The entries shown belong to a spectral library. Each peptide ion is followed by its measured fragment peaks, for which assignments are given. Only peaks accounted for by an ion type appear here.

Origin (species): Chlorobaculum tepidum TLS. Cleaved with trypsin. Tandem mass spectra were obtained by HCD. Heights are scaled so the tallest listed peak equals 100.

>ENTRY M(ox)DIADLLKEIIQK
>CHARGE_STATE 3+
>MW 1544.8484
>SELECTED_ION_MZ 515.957
idx M/Z rel_int assignment
1 257.160 33 y2-18
2 258.145 60 y2-17
3 263.069 78 b2
4 300.156 49 internal-DIA
5 376.155 39 b3
6 388.256 57 y3
7 427.770 27 y7-17^2+
8 484.313 49 y4-17
9 494.624 100 prec-64^3+
10 498.218 40 b5-64
11 501.337 40 y4
12 585.858 99 y10^2+
13 611.305 42 b6-64
14 630.383 79 y5
15 699.914 35 y12^2+
16 700.413 42 y12^2+ iso1
17 758.476 75 y6
18 1170.700 39 y10
Reliability: high

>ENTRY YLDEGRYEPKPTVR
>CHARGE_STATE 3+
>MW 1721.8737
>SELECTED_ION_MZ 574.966
idx M/Z rel_int assignment
1 249.160 54 a2
2 277.155 8 b2
3 349.222 7 y6^2+
4 358.161 34 internal-LDE
5 375.236 4 y3
6 455.261 4 y4-17
7 472.288 55 y4
8 601.836 17 y10^2+
9 657.848 4 y11-17^2+
10 666.357 37 y11^2+
11 697.435 19 y6
12 714.865 4 y12-18^2+
13 715.359 13 y12-17^2+
14 723.871 100 y12^2+
15 771.903 6 y13-17^2+
16 780.412 47 y13^2+
17 989.540 4 y8
18 998.457 6 a8
19 1026.451 16 b8
Reliability: high

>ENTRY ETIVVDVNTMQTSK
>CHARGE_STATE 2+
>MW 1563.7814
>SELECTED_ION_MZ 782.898
idx M/Z rel_int assignment
1 185.165 19 internal-IV-28
2 213.087 68 b2-18
3 213.161 18 internal-IV
4 215.139 10 internal-TI
5 216.098 11 internal-NT
6 231.097 31 b2
7 314.172 15 internal-VVD
8 326.171 79 b3-18
9 335.193 18 y3
10 344.181 38 b3
11 415.255 10 a4
12 425.240 16 b4-18
13 430.193 14 internal-DVNT
14 443.251 16 b4
15 445.240 9 y4-18
16 446.226 10 y4-17
17 463.251 27 y4
18 594.293 15 y5
19 695.336 18 y6
20 809.382 36 y7
21 908.450 31 y8
22 1023.475 67 y9
23 1122.547 100 y10
24 1221.612 45 y11
Reliability: high